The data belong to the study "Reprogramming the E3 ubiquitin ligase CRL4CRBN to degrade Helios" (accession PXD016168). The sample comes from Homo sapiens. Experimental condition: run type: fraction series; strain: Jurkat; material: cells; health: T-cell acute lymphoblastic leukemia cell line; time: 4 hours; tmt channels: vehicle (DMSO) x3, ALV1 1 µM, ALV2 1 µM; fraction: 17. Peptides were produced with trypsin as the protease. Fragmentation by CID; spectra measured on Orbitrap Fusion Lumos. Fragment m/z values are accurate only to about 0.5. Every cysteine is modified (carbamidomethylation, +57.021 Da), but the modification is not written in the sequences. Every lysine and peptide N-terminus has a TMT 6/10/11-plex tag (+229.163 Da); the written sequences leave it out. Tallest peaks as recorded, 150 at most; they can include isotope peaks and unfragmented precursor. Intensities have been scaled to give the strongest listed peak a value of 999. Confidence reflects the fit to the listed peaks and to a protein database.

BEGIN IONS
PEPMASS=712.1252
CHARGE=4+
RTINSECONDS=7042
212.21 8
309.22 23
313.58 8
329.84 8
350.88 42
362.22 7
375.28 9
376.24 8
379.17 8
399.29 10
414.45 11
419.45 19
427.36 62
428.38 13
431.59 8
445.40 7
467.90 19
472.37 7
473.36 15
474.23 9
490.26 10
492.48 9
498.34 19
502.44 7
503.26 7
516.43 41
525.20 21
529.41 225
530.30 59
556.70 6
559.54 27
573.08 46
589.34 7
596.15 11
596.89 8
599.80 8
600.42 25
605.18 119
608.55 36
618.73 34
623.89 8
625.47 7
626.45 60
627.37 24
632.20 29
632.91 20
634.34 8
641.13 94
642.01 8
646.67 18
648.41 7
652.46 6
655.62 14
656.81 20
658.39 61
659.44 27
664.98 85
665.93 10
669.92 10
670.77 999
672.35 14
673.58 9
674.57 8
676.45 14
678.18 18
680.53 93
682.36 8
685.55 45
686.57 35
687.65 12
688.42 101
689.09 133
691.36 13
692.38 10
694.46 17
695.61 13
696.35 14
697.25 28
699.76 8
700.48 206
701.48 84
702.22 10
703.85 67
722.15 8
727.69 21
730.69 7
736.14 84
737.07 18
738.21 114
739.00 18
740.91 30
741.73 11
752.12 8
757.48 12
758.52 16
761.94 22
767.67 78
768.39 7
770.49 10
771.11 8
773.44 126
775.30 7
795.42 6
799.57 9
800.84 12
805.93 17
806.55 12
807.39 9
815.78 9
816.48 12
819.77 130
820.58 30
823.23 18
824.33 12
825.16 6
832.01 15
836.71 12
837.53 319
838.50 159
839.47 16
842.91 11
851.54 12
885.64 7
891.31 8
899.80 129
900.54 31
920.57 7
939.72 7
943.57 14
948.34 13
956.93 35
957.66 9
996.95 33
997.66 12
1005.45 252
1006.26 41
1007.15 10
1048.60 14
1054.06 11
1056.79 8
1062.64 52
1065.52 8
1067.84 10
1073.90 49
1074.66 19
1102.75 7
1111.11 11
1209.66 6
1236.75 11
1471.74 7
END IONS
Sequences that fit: {"ALDPPNPNCYVCASKPEVTVR": "confident, 99%"}
Modifications: only the fixed ones | Theoretical neutral mass: 2844.4668 Da | From protein: SUMO-activating enzyme subunit 2 (UBA2, Q9UBT2) | Residues: 433-453 | Precursor neutral mass: 2844.472 Da | Cleavage: one end was not made by the enzyme | Residues whose order the peaks leave open: A1-D3, P5-N6, P7-N8, C12-A13, S14-K15, P16-R21
Marked peaks: 350.88 y6++ | 529.41 b3 | 530.30 b3 isotope | 573.08 y8++ | 605.18 b9++ | 626.45 b4 | 627.37 b4 isotope | 670.77 y15+++ | 688.42 y10++ | 700.48 y6 | 701.48 y6 isotope | 736.14 b11++ | 738.21 y11++ | 740.91 y17+++ | 773.44 y18+++ | 819.77 y12++ | 837.53 b6 | 838.50 b6 isotope | 899.80 y13++ | 1005.45 y15++ | 1073.90 b15++